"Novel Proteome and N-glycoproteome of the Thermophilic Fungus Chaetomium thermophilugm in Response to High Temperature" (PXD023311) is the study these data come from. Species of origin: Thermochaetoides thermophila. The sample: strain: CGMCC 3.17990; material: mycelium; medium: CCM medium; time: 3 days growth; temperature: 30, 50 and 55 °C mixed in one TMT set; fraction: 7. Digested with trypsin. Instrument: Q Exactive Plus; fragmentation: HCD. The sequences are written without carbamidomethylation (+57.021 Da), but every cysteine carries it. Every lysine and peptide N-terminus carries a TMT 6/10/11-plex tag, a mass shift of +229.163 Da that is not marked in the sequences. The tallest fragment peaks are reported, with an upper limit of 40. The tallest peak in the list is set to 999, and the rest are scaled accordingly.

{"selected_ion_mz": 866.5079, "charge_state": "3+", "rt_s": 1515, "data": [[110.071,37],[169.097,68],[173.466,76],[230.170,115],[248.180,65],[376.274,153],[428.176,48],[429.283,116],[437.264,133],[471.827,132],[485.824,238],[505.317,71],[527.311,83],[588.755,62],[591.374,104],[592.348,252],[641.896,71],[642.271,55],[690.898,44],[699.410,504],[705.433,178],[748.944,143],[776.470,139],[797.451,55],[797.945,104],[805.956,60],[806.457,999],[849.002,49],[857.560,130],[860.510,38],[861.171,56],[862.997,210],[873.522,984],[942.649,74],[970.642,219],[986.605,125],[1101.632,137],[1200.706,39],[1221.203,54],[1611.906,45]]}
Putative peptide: KGVNLPNTDVDLPALSEK
P(correct): 99%
Mods: only the fixed ones; Formula: C107[13C]12H200N25[15N]3O35; Monoisotopic mass: 2596.5045 Da; Intensity explained: 89%; Bond coverage: 13 of 17; Protein's organism: Chaetomium thermophilum; Stretches of unproven order: K1-N4, P6-N7
Fragment annotation: y1 376.274; y2 505.317; y3 592.348; y4 705.433; y5 776.470; y6 873.522; y6(2+) 437.264; y7 986.605; y8 1101.632; y9 1200.706; b4 857.560; b4(2+) 429.283; b5 970.642; b5(2+) 485.824; b7(2+) 591.374; b8(2+) 641.896; b9(2+) 699.410; b10(2+) 748.944; b11 1611.906; b11(2+) 806.457; b12(2+) 862.997; b9-NH3(2+) 690.898; b11-H2O(2+) 797.451; b11-NH3(2+) 797.945; a5 942.649; p-H2O(3+) 860.510; internal PA 169.097; internal PNTD 428.176; internal PNTDVD 642.271; tag ion 230.170